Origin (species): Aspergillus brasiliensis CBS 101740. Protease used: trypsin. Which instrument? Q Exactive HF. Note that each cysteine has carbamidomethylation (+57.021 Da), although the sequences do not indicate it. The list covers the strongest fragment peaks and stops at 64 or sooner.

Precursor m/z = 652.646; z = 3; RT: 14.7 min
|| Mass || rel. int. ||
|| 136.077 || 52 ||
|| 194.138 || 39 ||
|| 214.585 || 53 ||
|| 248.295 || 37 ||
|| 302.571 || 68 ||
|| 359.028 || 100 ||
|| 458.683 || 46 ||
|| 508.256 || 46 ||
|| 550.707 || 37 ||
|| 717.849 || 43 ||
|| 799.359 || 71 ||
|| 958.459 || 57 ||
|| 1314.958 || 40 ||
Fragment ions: 508.256 = y4, 799.359 = y6, 958.459 = b8, 136.077 = immonium Y
Suggested sequence: AKERQETDAQYQFADR (weak)
Precursor neutral mass: 1954.916 Da